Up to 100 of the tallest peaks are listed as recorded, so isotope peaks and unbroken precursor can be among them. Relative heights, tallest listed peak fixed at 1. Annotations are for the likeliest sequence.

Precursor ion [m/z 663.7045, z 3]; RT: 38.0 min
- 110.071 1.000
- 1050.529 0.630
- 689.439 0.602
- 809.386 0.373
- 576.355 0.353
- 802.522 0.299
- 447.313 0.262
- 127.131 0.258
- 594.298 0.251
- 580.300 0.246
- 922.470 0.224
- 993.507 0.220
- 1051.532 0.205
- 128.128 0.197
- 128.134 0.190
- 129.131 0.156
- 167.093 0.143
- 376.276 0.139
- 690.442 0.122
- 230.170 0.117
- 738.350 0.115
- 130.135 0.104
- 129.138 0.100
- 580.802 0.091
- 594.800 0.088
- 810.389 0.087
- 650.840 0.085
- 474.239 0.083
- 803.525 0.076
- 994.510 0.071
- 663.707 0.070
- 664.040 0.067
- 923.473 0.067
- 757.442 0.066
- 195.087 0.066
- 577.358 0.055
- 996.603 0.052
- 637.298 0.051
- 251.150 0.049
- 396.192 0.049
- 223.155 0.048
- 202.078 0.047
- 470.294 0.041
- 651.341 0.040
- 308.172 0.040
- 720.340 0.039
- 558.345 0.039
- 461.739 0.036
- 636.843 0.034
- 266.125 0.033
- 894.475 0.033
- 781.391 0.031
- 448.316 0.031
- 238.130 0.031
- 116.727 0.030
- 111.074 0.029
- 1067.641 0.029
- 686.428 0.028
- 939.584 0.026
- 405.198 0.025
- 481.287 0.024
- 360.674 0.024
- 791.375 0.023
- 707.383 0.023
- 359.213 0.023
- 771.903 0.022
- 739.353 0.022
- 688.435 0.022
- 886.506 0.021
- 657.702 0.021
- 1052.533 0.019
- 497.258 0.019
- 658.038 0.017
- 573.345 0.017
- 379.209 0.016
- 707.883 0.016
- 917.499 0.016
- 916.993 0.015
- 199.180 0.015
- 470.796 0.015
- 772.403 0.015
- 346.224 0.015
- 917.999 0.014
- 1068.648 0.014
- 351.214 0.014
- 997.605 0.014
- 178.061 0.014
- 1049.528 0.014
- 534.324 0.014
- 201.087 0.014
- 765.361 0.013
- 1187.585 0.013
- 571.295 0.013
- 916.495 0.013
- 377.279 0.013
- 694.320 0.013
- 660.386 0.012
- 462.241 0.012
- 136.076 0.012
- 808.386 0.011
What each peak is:
y1	376.276
y2	447.313
y3	576.355
y4	689.439
y5	802.522
y6	939.584
y6 2+	470.294
y7	996.603
y8	1067.641
y8 2+	534.324
b1	359.213
b2	474.239
b3	637.298
b4	738.350
b5	809.386
b6	922.470
b7	993.507
b8	1050.529
b9	1187.585
b9 2+	594.298
b10 2+	650.840
b11 2+	707.383
b12 2+	771.903
y3-H2O	558.345
b4-H2O	720.340
b5-H2O	791.375
a5	781.391
a6	894.475
precursor-H2O 3+	657.702
precursor 3+	663.707
internal GH-CO	167.093
internal GH	195.087
internal EA	201.087
internal HL-CO	223.155
internal HL	251.150
internal AGH	266.125
internal GHL	308.172
internal LAGH	379.209
imm H	110.071
imm Y	136.076
intact tag	230.170
reporter ion	127.131
reporter ion	128.128
reporter ion	128.134
reporter ion	129.131
reporter ion	129.138
reporter ion	130.135
imm H M+1	111.074
y1 M+1	377.279
y2 M+1	448.316
y6 2+ M+1	470.796
y3 M+1	577.358
b9 2+ M+1	594.800
b10 2+ M+1	651.341
precursor-H2O 3+ M+1	658.038
precursor 3+ M+1	664.040
y4 M+1	690.442
b11 2+ M+1	707.883
b4 M+1	739.353
b12 2+ M+1	772.403
y5 M+1	803.525
b5 M+1	810.389
b6 M+1	923.473
b7 M+1	994.510
y7 M+1	997.605
b8 M+1	1051.532
b8 M+2	1052.533
y8 M+1	1068.648
Possible identities:
1. (+229.16)-EDYTALAGHLLEAK(+229.16), 0.99
Formula: C84[13C]8H147N19[15N]2O27
Explained intensity: 89%
Cleavages seen: 13 of 13
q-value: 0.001
Protein match: DNA-binding protein (EU348_10620, A0A411DMM0)
Protein positions: 102-115

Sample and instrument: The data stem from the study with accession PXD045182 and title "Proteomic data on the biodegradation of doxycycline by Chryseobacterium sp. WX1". Origin (species): Chryseobacterium sp. P567. Sample details: strain: WX1; material: cells; time: 24 h; medium: doxycycline degradation medium. The peptides come from proteins digested with trypsin. MS/MS on Orbitrap Exploris 480, fragmentation by HCD.